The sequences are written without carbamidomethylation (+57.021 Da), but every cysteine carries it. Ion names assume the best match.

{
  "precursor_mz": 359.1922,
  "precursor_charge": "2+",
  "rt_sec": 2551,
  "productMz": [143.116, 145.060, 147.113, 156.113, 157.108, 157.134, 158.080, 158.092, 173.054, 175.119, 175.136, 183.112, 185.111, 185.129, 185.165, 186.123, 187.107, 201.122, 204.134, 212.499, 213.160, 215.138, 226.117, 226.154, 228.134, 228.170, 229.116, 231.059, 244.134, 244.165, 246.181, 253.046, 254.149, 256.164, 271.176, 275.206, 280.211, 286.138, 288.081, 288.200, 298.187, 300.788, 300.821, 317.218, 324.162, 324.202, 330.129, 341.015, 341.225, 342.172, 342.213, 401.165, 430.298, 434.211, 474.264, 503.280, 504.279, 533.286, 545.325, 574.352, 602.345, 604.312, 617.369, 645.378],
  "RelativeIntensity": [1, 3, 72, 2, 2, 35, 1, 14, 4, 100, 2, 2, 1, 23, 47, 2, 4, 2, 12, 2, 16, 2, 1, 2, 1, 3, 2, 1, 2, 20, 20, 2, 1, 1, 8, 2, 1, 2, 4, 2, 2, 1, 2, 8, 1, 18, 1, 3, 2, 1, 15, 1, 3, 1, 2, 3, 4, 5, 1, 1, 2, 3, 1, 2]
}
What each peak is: 147.11 y1; 204.13 y2; 317.22 y3; 430.30 y4; 545.33 y5; 602.35 y6; 173.05 b2; 288.08 b3; 401.17 b4; 186.12 y2-H2O; 187.11 y2-NH3; 145.06 a2; 286.14 int. GDI
Suggested sequence: DGDILGK [99%]
Calculated mass: 716.3705 Da | Neutral mass: 716.370 Da

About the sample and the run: The specimen is from Rattus norvegicus. Sample details: strain: Sprague-Dawley; material: liver; treatment: none (standard diet alone); dose: 0 mg/kg body weight; medium: standard diet; time: 12 weeks. Cleavage enzyme: trypsin. For these measurements the instrument was Q Exactive and fragmentation was done by HCD.